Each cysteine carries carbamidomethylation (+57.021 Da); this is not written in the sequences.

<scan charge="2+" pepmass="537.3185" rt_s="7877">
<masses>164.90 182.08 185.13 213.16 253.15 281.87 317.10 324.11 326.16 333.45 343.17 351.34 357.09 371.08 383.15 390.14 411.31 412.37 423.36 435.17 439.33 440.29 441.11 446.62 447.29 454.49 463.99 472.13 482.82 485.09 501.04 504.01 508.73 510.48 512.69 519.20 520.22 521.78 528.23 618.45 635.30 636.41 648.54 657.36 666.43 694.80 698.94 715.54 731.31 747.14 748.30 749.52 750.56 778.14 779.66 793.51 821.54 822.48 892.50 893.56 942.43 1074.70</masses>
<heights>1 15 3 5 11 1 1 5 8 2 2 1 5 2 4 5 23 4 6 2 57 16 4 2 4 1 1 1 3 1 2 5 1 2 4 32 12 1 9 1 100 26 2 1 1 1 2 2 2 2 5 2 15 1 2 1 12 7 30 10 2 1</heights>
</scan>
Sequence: LVLIPDVAAY
Chance of being right: 99%
Not ruled out: none in contention
Mods: none; Theoretical neutral mass: 1072.6168 Da; Explained intensity: 74%; Cleavages seen: 7 of 9; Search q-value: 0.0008; Organism: Homo sapiens; Observed mass: 1072.622 Da; Order taken from the database: L1-V2, P5-D6
Fragment assignments:
* 182.08 = y1
* 253.15 = y2
* 324.11 = y3
* 423.36 = y4
* 635.30 = y6
* 748.30 = y7
* 213.16 = b2
* 326.16 = b3
* 439.33 = b4
* 750.56 = b7
* 821.54 = b8
* 892.50 = b9
* 942.43 = y9-H2O
* 185.13 = a2
* 411.31 = a4
* 528.23 = p-H2O^2
* 440.29 = b4 isotope
* 636.41 = y6 isotope
* 822.48 = b8 isotope
* 893.56 = b9 isotope

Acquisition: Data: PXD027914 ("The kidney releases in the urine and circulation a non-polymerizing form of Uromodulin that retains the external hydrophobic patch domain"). The sample material stems from Homo sapiens. Sample details: method: Orbitrap Fusion Lumos, chymotrypsin digest, CID. For digestion, chymotrypsin was used. Peptides were fragmented with CID. Low-resolution MS/MS; allow 0.5 m/z on fragment masses.